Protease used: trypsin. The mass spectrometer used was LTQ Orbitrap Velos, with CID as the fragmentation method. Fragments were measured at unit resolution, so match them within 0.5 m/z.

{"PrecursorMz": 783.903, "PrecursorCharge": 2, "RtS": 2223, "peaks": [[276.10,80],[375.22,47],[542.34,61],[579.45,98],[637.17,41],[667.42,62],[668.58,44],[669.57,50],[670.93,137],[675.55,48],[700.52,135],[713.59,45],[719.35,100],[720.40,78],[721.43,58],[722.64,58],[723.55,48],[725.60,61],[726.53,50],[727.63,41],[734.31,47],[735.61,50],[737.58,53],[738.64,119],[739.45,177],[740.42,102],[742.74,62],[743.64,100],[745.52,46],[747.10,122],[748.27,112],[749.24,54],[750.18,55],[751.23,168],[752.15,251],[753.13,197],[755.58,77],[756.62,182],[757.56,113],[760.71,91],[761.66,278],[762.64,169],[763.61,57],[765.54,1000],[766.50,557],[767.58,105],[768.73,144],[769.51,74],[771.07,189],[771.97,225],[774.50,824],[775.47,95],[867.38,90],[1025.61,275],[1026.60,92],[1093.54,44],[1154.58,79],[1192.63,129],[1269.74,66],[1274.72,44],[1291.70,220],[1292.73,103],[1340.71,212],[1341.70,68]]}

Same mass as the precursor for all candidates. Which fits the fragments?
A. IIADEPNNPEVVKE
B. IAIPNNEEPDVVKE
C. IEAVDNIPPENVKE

Candidate A. How many b and y ions match? 15 for A, 8 for B and 7 for C.

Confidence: 99%
Fragment ions:
  276.10 y(2)
  375.22 y(3)
  700.52 y(6)
  1025.61 y(9)
  1154.58 y(10)
  1269.74 y(11)
  1340.71 y(12)
  670.93 y(12)++
  542.34 b(5)
  867.38 b(8)
  1093.54 b(10)
  1192.63 b(11)
  1291.70 b(12)
  1274.72 b(12)-NH3
  774.50 p-H2O++
  1026.60 y(9) iso1
  1292.73 b(12) iso1
  1341.70 y(12) iso1